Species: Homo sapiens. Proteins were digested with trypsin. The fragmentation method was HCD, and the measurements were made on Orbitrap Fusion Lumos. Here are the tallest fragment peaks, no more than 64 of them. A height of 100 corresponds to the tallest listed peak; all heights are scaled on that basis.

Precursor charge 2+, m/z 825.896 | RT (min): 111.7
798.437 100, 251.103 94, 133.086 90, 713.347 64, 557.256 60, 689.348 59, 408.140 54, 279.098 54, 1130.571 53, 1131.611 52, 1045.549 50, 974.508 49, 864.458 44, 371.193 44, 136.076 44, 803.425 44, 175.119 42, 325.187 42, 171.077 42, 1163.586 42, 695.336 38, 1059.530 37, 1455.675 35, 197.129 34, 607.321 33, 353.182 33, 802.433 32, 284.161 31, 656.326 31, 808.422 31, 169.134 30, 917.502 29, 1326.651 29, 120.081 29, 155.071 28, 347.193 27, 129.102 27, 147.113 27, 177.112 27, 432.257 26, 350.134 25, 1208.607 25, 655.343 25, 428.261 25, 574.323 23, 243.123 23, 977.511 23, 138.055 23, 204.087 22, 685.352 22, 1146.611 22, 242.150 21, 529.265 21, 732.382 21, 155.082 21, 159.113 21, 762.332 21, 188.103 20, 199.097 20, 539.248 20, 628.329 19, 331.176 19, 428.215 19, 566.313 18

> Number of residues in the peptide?
The peptide has 14 residues.

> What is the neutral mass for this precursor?
1649.777 Da = 2 × (m/z − 1.00728).

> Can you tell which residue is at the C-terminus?
Residue: lysine (K).

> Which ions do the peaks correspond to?
147.113 is y1 | 347.193 is y3 | 574.323 is y5 | 689.348 is y6 | 802.433 is y7 | 1059.530 is y9 | 1130.571 is y10 | 279.098 is b2 | 408.140 is b3 | 129.102 is y1-H2O | 251.103 is a2 | 353.182 is int(EQL-H2O) | 371.193 is int(EQL) | 428.215 is int(NIAE) | 136.076 is Imm-Y

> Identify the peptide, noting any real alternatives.
* DYELAEQLDNIAEK (prob. 0.99)

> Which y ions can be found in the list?
y1, y3, y5, y6, y7, y9 and y10.

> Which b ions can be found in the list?
b2 and b3.

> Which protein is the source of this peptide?
Collagen alpha-3(VI) chain (COL6A3, P12111), residues 2014 to 2027.